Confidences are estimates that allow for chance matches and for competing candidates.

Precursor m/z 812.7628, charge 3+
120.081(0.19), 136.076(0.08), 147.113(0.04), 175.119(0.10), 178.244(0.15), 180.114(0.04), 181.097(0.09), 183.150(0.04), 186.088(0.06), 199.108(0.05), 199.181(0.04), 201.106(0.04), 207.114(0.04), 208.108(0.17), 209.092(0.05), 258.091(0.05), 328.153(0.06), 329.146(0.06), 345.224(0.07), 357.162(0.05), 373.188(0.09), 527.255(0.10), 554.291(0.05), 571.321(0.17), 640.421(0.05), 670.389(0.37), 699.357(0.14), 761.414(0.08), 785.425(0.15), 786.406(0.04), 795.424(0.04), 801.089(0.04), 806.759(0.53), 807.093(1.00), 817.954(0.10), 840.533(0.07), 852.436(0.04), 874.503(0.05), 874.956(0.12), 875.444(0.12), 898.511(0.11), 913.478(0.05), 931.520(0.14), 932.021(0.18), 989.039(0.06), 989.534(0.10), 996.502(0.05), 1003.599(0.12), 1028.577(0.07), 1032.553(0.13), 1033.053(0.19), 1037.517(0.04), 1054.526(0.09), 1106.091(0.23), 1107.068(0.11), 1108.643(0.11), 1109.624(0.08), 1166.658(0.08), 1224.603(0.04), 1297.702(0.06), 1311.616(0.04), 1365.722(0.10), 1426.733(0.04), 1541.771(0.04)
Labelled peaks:
| m/z | ion |
|---|---|
| 120.081 | imm(F) |
| 175.119 | y1 |
| 208.108 | b2-H2O |
| 209.092 | b2-NH3 |
| 258.091 | PC[Carbamidomethyl] internal |
| 345.224 | y3 |
| 373.188 | b3 |
| 554.291 | y5-NH3 |
| 571.321 | y5 |
| 670.389 | y6 |
| 761.414 | y13(2+) |
| 785.425 | y7 |
| 806.759 | precursor-H2O(3+) |
| 807.093 | precursor-NH3(3+) |
| 817.954 | y14(2+) |
| 874.503 | y15(2+) |
| 874.956 | b15-H2O(2+) |
| 875.444 | b15-NH3(2+) |
| 898.511 | y8 |
| 931.520 | y16(2+) |
| 932.021 | y16(2+) 13C |
| 989.039 | y17(2+) |
| 989.534 | y17(2+) 13C |
| 1032.553 | y18(2+) |
| 1033.053 | y18(2+) 13C |
| 1037.517 | b18-H2O(2+) |
| 1054.526 | b9-NH3 |
| 1106.091 | y19(2+) |
| 1108.643 | y10 |
| 1311.616 | b11-NH3 |
| 1365.722 | y12 |
Ranking: {"QPFSDNLLRPC[Carbamidomethyl]PLIDVPEGLR": "near certain"}
Calculated mass: 2435.2631 Da; Intensity explained: 70%; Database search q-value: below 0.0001; Observed mass: 2435.267 Da

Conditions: The analysed material came from Moorella thermoacetica ATCC 39073. Conditions of this sample: strain: ATCC 39073. Proteins were digested with trypsin. The fragmentation method was HCD, and the measurements were made on Orbitrap Fusion Lumos.